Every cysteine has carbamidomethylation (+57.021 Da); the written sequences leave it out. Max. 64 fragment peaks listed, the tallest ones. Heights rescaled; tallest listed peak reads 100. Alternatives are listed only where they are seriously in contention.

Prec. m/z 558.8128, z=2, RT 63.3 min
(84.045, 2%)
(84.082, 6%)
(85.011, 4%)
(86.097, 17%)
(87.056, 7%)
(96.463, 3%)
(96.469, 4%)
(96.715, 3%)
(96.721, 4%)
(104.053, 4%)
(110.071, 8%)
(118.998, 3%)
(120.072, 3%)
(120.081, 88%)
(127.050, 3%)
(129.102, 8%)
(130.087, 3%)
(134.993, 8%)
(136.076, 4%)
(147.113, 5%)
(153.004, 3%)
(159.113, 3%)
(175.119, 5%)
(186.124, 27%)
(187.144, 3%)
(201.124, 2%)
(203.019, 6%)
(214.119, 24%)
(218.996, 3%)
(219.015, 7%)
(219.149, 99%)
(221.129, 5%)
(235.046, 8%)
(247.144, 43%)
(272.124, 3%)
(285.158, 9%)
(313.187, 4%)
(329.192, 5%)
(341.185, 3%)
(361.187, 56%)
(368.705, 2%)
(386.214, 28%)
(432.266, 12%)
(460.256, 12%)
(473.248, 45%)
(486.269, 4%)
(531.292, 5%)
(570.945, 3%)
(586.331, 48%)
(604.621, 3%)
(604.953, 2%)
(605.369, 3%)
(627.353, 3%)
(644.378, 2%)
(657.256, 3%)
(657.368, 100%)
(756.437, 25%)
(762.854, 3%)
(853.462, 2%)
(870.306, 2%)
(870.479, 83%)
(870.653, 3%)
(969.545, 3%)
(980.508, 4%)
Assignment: FVNVALSGPGR - 99%
PTMs: none
Monoisotopic mass: 1115.6087 Da
Error: +2.1 ppm
Explained intensity: 82%
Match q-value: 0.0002
Protein: 40S ribosomal protein S30 (WBGene00273011, A0A454XT18)
Location: 113-123
Measured neutral mass: 1115.611 Da
Order not fixed by the main ion series: P9-G10
Peaks accounted for:
ion	m/z
Imm-L/I	86.097
Imm-N	87.056
Imm-F	120.081
y1+	175.119
internal VN-CO	186.124
internal LS	201.124
internal VN	214.119
a2+	219.149
b2+	247.144
y6-NH3++	285.158
internal VNV	313.187
y3+	329.192
b3+	361.187
y4+	386.214
b4+	460.256
y5+	473.248
b5+	531.292
y6+	586.331
b6-NH3+	627.353
b6+	644.378
y7+	657.368
y8+	756.437
y9+	870.479
y10+	969.545

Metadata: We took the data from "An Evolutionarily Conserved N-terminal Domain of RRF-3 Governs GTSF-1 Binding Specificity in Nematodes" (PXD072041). The study's record names Caenorhabditis briggsae and Pristionchus pacificus. Sample conditions: material: whole animals (gravid adults); genotype: wild type; treatment: IgG control (rabbit IgG); time: adult; extract: immunoprecipitation. Enzyme: trypsin. The instrument in this experiment was Q Exactive Plus; ions were fragmented by HCD.